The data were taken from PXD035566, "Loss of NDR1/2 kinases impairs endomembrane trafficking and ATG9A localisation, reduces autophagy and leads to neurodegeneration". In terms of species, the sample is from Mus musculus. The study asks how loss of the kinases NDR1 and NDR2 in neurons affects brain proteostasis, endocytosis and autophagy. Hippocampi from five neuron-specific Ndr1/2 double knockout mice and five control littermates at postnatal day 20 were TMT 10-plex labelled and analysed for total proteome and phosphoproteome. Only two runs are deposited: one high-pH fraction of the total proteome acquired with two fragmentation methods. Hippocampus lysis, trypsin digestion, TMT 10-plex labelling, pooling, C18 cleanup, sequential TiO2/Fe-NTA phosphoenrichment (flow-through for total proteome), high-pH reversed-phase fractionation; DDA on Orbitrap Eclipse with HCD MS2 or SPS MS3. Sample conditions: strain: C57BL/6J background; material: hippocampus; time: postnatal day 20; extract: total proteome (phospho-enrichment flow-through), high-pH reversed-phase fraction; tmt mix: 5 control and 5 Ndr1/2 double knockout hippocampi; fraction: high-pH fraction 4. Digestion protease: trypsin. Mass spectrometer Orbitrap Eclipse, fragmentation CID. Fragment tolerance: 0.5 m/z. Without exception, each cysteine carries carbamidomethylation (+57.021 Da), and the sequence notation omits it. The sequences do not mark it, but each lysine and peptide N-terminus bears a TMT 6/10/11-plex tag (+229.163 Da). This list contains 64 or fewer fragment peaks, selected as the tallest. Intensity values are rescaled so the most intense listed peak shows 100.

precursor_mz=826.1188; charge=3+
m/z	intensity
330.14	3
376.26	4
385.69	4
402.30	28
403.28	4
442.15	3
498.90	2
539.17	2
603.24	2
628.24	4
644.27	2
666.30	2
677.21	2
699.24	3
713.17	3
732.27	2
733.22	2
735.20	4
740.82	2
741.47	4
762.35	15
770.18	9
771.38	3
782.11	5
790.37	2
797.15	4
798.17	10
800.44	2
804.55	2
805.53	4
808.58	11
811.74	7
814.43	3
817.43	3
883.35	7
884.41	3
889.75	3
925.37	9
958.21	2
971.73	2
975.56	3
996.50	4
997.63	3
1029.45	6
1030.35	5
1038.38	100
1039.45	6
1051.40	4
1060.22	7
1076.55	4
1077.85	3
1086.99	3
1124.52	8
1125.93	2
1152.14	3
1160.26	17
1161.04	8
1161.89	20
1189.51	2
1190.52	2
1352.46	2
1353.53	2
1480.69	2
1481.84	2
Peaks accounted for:
y1 +K	376.26
y6	975.56
y7 +T	1076.55
y8 +L	1189.51
y10 +QY	1480.69
y10 2+	740.82
y14 2+	925.37
y16 2+ +PE	1038.38
b2 +GD	402.30
b4 +PE	628.24
b5 +A	699.24
b6 +A	770.18
b7 +L	883.35
b8 +I	996.50
b9 +Q	1124.52
b13 2+	808.58
b2 M+1	403.28
b6 M+1	771.38
b7 M+1	884.41
b8 M+1	997.63
y8 M+1	1190.52
Candidate: GDPEAALIQYLTNEEARK (prob. 0.99)
Theoretical neutral mass: 2475.3375 Da | Bonds covered: 12 of 17 | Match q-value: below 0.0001 | Protein's organism: Mus musculus | Residues whose order the peaks leave open: G1-D2, P3-E4, E14-R17